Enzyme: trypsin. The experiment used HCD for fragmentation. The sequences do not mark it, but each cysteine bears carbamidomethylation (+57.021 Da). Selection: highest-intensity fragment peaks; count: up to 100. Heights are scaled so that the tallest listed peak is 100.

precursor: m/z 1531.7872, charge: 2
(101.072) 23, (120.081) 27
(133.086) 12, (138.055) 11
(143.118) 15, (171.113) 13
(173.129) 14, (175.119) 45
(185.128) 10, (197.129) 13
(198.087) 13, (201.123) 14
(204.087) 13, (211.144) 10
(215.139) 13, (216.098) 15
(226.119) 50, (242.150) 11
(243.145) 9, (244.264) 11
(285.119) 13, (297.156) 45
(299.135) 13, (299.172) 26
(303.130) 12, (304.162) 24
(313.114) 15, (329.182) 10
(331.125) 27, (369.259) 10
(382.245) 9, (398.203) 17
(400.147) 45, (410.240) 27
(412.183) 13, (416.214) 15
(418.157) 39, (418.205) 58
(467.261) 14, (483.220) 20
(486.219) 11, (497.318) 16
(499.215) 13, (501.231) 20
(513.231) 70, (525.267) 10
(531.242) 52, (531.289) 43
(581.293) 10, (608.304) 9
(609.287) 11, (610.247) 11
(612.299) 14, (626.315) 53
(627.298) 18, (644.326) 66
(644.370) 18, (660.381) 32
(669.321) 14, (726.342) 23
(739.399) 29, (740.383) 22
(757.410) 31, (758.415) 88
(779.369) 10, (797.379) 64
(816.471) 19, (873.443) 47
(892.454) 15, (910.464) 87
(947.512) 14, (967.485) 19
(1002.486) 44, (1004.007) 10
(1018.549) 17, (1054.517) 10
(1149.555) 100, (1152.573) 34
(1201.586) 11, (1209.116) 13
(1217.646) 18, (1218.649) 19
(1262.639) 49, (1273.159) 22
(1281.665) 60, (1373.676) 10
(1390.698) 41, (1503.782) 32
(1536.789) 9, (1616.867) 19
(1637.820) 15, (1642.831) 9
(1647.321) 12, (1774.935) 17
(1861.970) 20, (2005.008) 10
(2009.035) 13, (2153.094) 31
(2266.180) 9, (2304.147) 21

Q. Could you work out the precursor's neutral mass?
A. The value is 3061.560 Da, the product of (m/z − 1.00728) and 2.

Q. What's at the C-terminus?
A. R, arginine.

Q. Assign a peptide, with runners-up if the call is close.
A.
  GIQSDPQALGSFSGTLLQIFEDNLLNER (high)

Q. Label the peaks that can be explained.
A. imm. Q = 101.072; imm. F = 120.081; a2 = 143.118; b2 = 171.113; y1 = 175.119; AL internal = 185.128; TL-H2O internal = 197.129; QS-H2O internal = 198.087; TL internal = 215.139; QS internal = 216.098; PQ internal = 226.119; IQ internal = 242.150; PQA internal = 297.156; b3 = 299.172; y2 = 304.162; QSD-H2O internal = 313.114; IQS internal = 329.182; QSD internal = 331.125; PQAL internal = 410.240; DPQA internal = 412.183; y3 = 418.205; PQALG internal = 467.261; b5-H2O = 483.220; b5 = 501.231; y4 = 531.289; y5 = 644.370; b7 = 726.342; y6 = 758.415; b8-H2O = 779.369; b8 = 797.379; y7 = 873.443; b9-H2O = 892.454; b9 = 910.464; b10 = 967.485; y8 = 1002.486; b11 = 1054.517; y9 = 1149.555; b12 = 1201.586; y10 = 1262.639; y23-NH3 2+ = 1273.159; y23 2+ = 1281.665; y11-NH3 = 1373.676; y11 = 1390.698; y12 = 1503.782; y13 = 1616.867; y15 = 1774.935; y16 = 1861.970; y17 = 2009.035; y19 = 2153.094; y20 = 2266.180